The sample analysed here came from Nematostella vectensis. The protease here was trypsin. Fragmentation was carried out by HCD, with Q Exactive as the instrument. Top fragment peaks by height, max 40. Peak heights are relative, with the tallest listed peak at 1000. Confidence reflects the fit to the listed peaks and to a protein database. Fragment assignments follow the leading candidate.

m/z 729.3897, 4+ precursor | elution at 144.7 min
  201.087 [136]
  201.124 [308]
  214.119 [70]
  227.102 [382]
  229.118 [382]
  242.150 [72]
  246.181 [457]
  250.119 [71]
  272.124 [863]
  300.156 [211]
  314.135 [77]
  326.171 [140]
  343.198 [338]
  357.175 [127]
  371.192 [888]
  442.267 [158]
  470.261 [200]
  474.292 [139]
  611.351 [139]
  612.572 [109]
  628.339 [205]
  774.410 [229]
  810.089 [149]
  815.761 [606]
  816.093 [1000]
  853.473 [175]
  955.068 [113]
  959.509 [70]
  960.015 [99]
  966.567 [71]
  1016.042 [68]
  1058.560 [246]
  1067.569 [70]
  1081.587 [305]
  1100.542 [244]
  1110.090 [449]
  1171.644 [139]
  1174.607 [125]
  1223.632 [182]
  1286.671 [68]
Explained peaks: internal-AE (201.087), internal-EV-28 (201.124), internal-PE (227.102), internal-EV (229.118), y2 (246.181), b3 (272.124), internal-AEV (300.156), internal-PES (314.135), internal-VPE (326.171), y3-18 (343.198), internal-LNE (357.175), b4 (371.192), a5 (442.267), b5 (470.261), y4 (474.292), y5 (611.351), y6 (774.410), y21^3+ (815.761), y21^3+ iso1 (816.093), y16^2+ (959.509), y16^2+ iso1 (960.015), y17^2+ (1016.042), y9 (1058.560), y19^2+ (1110.090), y10 (1171.644), y20^2+ (1174.607), y11 (1286.671)
Best hit: AAEVVPESTLNEIFKDLGNIYHLDVK
Posterior probability: 0.90
PTMs: none
Calculated monoisotopic mass: 2913.5124 Da
Precursor mass error: +5.9 ppm
Explained intensity: 81%